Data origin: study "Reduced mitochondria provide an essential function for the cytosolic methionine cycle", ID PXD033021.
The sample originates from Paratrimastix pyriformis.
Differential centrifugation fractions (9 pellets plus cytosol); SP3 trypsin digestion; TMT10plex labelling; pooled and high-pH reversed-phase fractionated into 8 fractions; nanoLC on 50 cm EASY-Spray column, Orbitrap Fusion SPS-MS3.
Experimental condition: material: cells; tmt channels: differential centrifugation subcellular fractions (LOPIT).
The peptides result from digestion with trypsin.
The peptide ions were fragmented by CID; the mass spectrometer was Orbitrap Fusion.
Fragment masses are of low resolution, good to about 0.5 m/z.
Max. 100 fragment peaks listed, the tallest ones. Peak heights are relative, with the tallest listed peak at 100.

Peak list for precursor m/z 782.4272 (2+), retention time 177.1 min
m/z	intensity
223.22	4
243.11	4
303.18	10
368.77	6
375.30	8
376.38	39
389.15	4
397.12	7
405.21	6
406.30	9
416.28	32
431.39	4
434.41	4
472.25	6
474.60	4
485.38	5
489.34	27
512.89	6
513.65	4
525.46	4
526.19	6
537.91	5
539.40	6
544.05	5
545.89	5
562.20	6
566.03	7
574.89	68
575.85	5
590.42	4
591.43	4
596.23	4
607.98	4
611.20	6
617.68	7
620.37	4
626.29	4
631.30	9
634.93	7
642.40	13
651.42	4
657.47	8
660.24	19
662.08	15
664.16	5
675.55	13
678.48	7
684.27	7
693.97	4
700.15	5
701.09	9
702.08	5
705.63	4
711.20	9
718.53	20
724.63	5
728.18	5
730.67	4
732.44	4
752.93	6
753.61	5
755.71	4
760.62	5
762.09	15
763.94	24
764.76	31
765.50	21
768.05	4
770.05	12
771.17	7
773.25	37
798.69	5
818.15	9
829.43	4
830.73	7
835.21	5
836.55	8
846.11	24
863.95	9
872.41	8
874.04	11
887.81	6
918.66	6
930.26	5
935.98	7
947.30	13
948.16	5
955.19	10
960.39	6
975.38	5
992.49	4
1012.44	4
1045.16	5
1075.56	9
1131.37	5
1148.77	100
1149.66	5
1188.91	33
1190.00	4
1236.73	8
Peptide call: (ac)-MEIPFWTQIK(tmt)
Match confidence: 0.99
Modified residues: acetylation on the N-terminus and a TMT 6/10/11-plex tag on K10
Formula: C72[13C]4H115N14[15N]O18S
Calculated mass: 1562.8370 Da
Precursor error: +1.8 ppm
Bond coverage: 6 of 9
Species: Paratrimastix pyriformis
Measured neutral mass: 1562.840 Da
Order not shown by the fragments: M1-E2, P4-F5, T7-Q8
Labelled peaks: 303.18 = b2, 376.38 = y1, 416.28 = b3, 485.38 = a4, 489.34 = y2, 574.89 = y7 2+, 631.30 = y8 2+, 642.40 = b5-H2O, 660.24 = b5, 718.53 = y4, 773.25 = precursor-H2O 2+, 1075.56 = b8, 1148.77 = y7, 1149.66 = y7 iso1